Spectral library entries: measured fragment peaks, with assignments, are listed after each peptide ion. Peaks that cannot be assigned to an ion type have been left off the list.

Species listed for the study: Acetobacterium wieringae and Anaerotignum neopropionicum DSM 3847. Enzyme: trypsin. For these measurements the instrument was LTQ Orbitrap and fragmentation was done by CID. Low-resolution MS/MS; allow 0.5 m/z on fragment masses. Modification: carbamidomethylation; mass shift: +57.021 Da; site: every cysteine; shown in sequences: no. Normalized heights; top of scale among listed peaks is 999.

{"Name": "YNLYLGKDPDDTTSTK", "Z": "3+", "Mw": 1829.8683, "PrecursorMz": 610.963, "MZ": [261.14, 278.13, 391.21, 432.82, 484.32, 490.16, 536.24, 554.19, 582.97, 639.42, 652.27, 667.20, 721.07, 777.33, 864.46, 979.62], "height": [33, 212, 113, 170, 65, 52, 82, 109, 542, 543, 33, 114, 999, 626, 108, 73], "ion": ["b2-17", "b2", "b3", "y8^2+", "b8^2+", "y9^2+", "b4-18", "b4 or y10^2+", "y11^2+", "y12^2+", "y6", "b5", "y13^2+", "y14^2+", "y8", "y9"]}
Estimated confidence: 99%

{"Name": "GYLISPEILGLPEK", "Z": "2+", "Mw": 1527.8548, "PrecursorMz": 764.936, "MZ": [334.08, 373.30, 447.22, 486.28, 506.15, 516.18, 534.23, 543.38, 654.88, 656.51, 873.44, 968.51, 986.61, 995.58, 1043.50, 1082.63, 1156.44, 1195.98], "height": [122, 576, 148, 67, 41, 47, 243, 175, 111, 109, 105, 37, 132, 778, 157, 999, 960, 138], "ion": ["b3", "y3", "b4", "y4", "a5", "b5-18", "b5", "y5", "y12^2+", "y6", "b8", "b9-18", "b9", "y9", "b10", "y10", "b11", "y11"]}
Estimated confidence: 99%

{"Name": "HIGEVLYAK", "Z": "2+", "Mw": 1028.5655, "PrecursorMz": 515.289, "MZ": [218.07, 223.12, 251.15, 381.23, 437.15, 593.25, 649.38, 779.43, 780.42, 812.37, 813.52, 883.30, 884.38, 892.65, 893.80], "height": [25, 267, 377, 42, 34, 31, 120, 999, 132, 99, 13, 109, 20, 208, 12], "ion": ["y2", "a2", "b2", "y3", "b4", "y5", "b6", "y7", "y7 isotope", "b7", "b7 isotope", "b8", "b8 isotope", "y8", "y8 isotope"]}
Estimated confidence: 99%